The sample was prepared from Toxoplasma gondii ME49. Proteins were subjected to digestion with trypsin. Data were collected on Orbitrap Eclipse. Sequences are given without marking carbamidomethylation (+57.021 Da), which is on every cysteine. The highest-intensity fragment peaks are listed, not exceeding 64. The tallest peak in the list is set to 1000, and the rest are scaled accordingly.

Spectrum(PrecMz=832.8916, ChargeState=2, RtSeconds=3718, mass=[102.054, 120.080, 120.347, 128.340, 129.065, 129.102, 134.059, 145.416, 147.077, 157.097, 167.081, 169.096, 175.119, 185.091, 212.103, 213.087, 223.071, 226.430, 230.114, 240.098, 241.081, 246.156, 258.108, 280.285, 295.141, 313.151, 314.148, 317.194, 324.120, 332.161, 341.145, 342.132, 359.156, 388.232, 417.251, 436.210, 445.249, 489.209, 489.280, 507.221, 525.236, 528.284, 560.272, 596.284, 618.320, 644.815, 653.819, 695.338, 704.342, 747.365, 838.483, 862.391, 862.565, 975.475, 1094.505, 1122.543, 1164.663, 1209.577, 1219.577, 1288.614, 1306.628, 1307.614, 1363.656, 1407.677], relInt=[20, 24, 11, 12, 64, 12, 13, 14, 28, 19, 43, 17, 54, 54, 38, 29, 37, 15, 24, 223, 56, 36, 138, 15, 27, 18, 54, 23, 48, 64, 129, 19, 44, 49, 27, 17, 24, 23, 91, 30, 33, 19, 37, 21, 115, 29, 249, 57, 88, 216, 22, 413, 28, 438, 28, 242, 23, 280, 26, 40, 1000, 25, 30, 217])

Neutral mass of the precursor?
The neutral mass is 1663.769 Da, from (m/z − 1.00728) × 2.

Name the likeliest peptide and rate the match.
EQTPSFLDEETAAAR
P(correct): 99%
Also possible: none close

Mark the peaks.
mz,ion
1306.628,y12
975.475,y9
862.391,y8
1209.577,y11
653.819,y12^2
1122.543,y10
240.098,b2-H2O
1407.677,y13
747.365,y7
258.108,b2
341.145,b3-H2O
618.320,y6
489.280,y5
704.342,y13^2
332.161,int PSF
695.338,y13-H2O^2
241.081,b2-NH3
185.091,int PS
314.148,int PSF-H2O
175.119,y1
388.232,y4
359.156,b3
167.081,int PS-H2O
1288.614,y12-H2O
560.272,int PSFLD
246.156,y2
525.236,b5-H2O
644.815,y12-H2O^2
120.080,imm(F)
230.114,a2
317.194,y3
596.284,y11-H2O^2
102.054,a1
157.097,int PS-CO
342.132,b3-NH3

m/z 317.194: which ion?
The m/z 317.194 peak is y3, meaning the last 3 residues (AAR), charge 1+.

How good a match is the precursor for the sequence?
The calculated m/z equals 832.8917; accordingly, the error equals -0.2 ppm.

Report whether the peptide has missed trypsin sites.
The peptide contains none.